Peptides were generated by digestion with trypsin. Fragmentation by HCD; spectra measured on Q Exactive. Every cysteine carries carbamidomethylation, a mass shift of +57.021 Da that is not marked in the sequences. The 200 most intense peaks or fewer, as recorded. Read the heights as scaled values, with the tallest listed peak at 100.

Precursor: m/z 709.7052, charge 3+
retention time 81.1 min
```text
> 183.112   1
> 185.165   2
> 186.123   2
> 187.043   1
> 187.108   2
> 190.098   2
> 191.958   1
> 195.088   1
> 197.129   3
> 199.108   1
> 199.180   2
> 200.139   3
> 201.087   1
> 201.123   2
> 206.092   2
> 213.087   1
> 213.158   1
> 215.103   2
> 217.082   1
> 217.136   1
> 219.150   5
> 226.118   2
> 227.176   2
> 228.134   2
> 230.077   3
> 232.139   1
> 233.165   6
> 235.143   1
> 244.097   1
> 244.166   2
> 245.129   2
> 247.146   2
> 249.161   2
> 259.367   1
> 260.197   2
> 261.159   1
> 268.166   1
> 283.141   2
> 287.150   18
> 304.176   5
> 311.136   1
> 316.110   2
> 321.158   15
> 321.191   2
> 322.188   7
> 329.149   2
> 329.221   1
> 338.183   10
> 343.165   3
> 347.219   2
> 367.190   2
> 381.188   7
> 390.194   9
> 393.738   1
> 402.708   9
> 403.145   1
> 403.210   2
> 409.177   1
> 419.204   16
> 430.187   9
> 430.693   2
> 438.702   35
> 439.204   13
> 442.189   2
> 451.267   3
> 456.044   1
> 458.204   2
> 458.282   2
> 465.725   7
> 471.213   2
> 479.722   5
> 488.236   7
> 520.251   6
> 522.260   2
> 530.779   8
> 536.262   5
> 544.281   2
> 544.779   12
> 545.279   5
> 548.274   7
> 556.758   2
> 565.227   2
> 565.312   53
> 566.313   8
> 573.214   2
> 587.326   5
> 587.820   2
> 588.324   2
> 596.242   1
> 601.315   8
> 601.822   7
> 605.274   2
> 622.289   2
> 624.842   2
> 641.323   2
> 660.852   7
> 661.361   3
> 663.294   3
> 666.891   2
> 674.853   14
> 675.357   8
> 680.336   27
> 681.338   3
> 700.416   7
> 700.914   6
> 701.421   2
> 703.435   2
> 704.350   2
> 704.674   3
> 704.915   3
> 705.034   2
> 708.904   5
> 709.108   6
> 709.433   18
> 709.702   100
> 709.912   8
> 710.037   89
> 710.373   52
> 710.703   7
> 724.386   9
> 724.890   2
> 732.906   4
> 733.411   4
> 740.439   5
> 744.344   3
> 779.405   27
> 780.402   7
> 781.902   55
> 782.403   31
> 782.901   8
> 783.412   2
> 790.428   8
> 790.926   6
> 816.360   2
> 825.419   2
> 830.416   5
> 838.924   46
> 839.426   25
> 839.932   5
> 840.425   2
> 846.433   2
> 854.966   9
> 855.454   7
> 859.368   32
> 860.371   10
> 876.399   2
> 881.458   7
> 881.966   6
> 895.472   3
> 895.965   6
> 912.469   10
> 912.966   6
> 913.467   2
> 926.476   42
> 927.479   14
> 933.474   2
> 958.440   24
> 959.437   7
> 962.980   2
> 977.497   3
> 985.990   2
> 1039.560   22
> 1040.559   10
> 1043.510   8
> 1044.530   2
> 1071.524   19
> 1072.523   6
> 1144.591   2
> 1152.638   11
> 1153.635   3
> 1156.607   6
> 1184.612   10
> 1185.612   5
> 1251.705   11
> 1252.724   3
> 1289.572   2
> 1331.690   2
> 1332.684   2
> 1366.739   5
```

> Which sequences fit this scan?
FRDEGRDVLLFVDNIYR, firm

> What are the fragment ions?
y2 +YR: 338.183
y3 +I: 451.267
y4 +N: 565.312
y5 +D: 680.336
y6 +V: 779.405
y7 +F: 926.476
y8 +L: 1039.560
y9 +L: 1152.638
y10 +V: 1251.705
y11 +D: 1366.739
y13++ +GR: 790.428
y14++ +E: 854.966
y15++ +D: 912.469
b2 +FR: 304.176
b3 +D: 419.204
b5 +EG: 605.274
b6++ +R: 381.188
b7 +D: 876.399
b7++: 438.702
b8++ +V: 488.236
b9++ +L: 544.779
b10++ +L: 601.315
b11++ +F: 674.853
b12++ +V: 724.386
b13++ +D: 781.902
b14++ +N: 838.924
b15++ +I: 895.472
y2-NH3: 321.158
y4-NH3: 548.274
y14-NH3++: 846.433
b2-NH3: 287.150
b6-NH3: 744.344
b7-NH3: 859.368
b7-NH3++: 430.187
b8-NH3: 958.440
b8-NH3++: 479.722
b9-NH3: 1071.524
b9-NH3++: 536.262
b10-NH3: 1184.612
b11-NH3: 1331.690
b14-NH3++: 830.416
p+++: 709.702
VL-CO internal: 185.165
DV-CO internal: 187.108
LL-CO internal: 199.180
NI-CO internal: 200.139
VL internal: 213.158
DV internal: 215.103
FV-CO internal: 219.150
LL internal: 227.176
NI internal: 228.134
DN internal: 230.077
LF-CO internal: 233.165
FV internal: 247.146
LF internal: 261.159
b7-NH3++ 13C: 430.693
b7++ 13C: 439.204
b9++ 13C: 545.279
y4 13C: 566.313
b10++ 13C: 601.822
b11++ 13C: 675.357
y5 13C: 681.338
p+++ 13C: 710.037
p+++ 13C2: 710.373
p+++ 13C3: 710.703
b12++ 13C: 724.890
y6 13C: 780.402
b13++ 13C: 782.403
b13++ 13C2: 782.901
y13++ 13C: 790.926
b14++ 13C: 839.426
b14++ 13C2: 839.932
b7-NH3 13C: 860.371
y15++ 13C: 912.966
y15++ 13C2: 913.467
y7 13C: 927.479
b8-NH3 13C: 959.437
y8 13C: 1040.559
b9-NH3 13C: 1072.523
y9 13C: 1153.635
b10-NH3 13C: 1185.612
b11-NH3 13C: 1332.684

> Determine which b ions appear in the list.
b2, b3, b5, b6, b7, b8, b9, b10, b11, b12, b13, b14 and b15.

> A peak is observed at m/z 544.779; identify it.
m/z 544.779 represents b9++, namely the first 9 residues (FRDEGRDVL), charge 2+.

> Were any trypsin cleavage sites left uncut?
2 (after R2 and R6).

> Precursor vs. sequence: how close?
The calculated m/z comes out at 709.7042, for an error of +1.4 ppm.